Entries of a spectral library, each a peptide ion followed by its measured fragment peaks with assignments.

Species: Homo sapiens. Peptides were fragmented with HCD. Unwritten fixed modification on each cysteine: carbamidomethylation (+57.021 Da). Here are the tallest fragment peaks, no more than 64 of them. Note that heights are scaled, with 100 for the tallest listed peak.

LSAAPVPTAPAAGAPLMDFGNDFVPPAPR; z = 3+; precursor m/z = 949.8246
'120.081' '4' (F immonium)
'169.097' '2' (internal-AP)
'169.134' '3' (internal-PV-CO)
'175.119' '3' (y1)
'183.113' '2' (b2-H2O)
'183.149' '5' (internal-PL-CO)
'197.129' '3' (internal-PV)
'211.144' '5' (internal-PL)
'217.082' '4'
'226.119' '2' (internal-GAP)
'228.134' '5'
'245.186' '5'
'254.150' '4' (b3-H2O)
'266.150' '4' (internal-PPA)
'269.161' '4' (y5^2)
'272.173' '12' (y2)
'299.172' '3'
'330.166' '5'
'343.198' '5' (b4)
'368.194' '3' (internal-PAAGA)
'428.214' '3'
'434.168' '3' (internal-DFGN)
'440.260' '6' (y4)
'457.211' '7' (internal-PLMD)
'511.325' '2'
'520.289' '4' (y5-NH3)
'521.303' '3'
'537.315' '100' (y5)
'541.300' '4'
'568.311' '4'
'612.334' '3'
'626.834' '3'
'628.330' '5'
'636.381' '4'
'637.319' '4'
'662.354' '2'
'662.853' '3'
'681.395' '5'
'738.378' '4'
'750.419' '3'
'756.389' '7'
'783.455' '4' (y7)
'790.445' '2' (b9-H2O)
'808.458' '6' (b9)
'833.461' '2'
'879.455' '3'
'890.366' '4'
'897.460' '3'
'898.476' '4' (y8)
'1010.565' '3'
'1012.535' '3'
'1069.545' '8' (y10)
'1093.541' '3'
'1136.510' '2'
'1141.646' '7'
'1142.663' '4'
'1175.644' '10' (b14)
'1216.615' '4' (y11)
'1323.676' '3'
'1324.699' '2'
'1331.640' '4' (y12)
'1462.682' '3' (y13)
'1672.809' '2' (y15)
'1673.813' '3' (y15 M+1)
Est. probability: 99%